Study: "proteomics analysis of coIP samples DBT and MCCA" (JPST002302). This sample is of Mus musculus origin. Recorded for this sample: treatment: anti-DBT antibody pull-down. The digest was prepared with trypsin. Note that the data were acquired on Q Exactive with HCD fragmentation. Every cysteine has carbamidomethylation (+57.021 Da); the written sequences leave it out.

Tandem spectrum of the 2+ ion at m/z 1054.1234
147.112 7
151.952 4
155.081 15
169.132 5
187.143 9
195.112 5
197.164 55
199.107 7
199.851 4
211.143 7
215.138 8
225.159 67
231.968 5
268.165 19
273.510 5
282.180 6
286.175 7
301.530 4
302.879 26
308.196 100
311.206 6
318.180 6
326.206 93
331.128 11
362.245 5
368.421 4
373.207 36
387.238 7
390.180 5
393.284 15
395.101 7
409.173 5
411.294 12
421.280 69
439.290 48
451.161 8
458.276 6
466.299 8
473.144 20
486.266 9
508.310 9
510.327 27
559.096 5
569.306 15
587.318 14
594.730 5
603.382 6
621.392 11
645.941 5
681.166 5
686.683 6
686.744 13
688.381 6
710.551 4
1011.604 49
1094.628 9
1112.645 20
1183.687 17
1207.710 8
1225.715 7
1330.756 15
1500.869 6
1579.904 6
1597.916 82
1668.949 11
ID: (+26)-VVTIAPGLFATPLLTTLPEK
ID confidence: 90%
Monoisotopic mass: 2106.2340 Da
Precursor error: -0.8 ppm
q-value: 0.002
Protein: 3-hydroxyacyl-CoA dehydrogenase type-2 (Hsd17b10, O08756)
Protein positions: 193-212
Taxon: Mus musculus
Order not shown by the fragments: V1-V2, G7-L8, P12-L14, T15-L17, P18-E19
Annotated peaks: 147.112 = y1, 373.207 = y3, 688.381 = y6, 1011.604 = y9, 1112.645 = y10, 1183.687 = y11, 1330.756 = y12, 1500.869 = y14, 1597.916 = y15, 1668.949 = y16, 225.159 = b2, 326.206 = b3, 439.290 = b4, 510.327 = b5, 1579.904 = y15-H2O, 308.196 = b3-H2O, 421.280 = b4-H2O, 197.164 = a2, 411.294 = a4, 155.081 = int. PG, 187.143 = int. TI-CO, 199.107 = int. TP, 211.143 = int. PL, 215.138 = int. TI, 268.165 = int. PGL, 282.180 = int. IAP, 286.175 = int. TIA, 318.180 = int. GLF, 486.266 = int. PGLFA, 587.318 = int. PGLFAT